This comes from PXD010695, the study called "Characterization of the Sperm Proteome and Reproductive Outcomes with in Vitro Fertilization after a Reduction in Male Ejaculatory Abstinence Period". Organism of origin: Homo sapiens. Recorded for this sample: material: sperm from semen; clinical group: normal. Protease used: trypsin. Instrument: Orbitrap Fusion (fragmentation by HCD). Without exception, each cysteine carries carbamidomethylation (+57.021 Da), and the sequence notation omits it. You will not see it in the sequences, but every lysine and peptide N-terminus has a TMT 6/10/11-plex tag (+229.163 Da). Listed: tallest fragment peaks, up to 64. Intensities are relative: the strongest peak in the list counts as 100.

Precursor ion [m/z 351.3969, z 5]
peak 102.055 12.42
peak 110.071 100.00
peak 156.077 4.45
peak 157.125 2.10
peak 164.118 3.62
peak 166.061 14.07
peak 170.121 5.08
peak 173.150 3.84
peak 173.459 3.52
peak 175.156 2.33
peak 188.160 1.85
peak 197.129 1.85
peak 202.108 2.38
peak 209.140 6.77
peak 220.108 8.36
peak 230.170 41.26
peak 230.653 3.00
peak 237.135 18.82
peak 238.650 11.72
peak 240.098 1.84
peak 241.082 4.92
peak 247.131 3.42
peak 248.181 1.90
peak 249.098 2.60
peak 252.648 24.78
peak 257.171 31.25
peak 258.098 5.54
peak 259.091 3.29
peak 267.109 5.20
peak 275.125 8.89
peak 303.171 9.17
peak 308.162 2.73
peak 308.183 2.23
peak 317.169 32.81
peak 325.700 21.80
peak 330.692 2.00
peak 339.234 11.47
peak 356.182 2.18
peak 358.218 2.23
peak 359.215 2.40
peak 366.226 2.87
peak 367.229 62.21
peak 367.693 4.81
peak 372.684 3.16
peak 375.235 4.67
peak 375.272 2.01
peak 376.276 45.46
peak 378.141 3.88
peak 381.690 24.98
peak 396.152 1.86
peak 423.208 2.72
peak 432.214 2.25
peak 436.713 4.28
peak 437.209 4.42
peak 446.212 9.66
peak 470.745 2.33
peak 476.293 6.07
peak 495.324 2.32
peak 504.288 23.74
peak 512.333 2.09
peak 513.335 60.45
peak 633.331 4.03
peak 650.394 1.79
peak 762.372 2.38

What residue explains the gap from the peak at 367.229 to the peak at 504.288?
The peaks are 137.059 apart, matching histidine (H) with residue mass 137.059.

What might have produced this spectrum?
HHEEEIVHHK, confident

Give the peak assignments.
102.06 is immonium E, 110.07 is immonium H, 209.14 is internal-VH-28, 230.17 is whole tag, 237.14 is internal-VH, 241.08 is internal-EE-18, 247.13 is internal-HH-28, 249.10 is internal-HE-18, 252.65 is b2^2+, 257.17 is y2^2+, 259.09 is internal-EE, 267.11 is internal-HE, 275.13 is internal-HH, 308.16 is b3-18^2+, 317.17 is b3^2+, 325.70 is y3^2+, 339.23 is a1, 367.23 is b1, 372.68 is b4-18^2+, 375.24 is y4^2+, 376.28 is y1, 378.14 is internal-HEE-18, 381.69 is b4^2+, 396.15 is internal-HEE, 437.21 is b5-18^2+, 446.21 is b5^2+, 476.29 is a2, 495.32 is y2-18, 504.29 is b2, 513.34 is y2, 633.33 is b3, 650.39 is y3, 762.37 is b4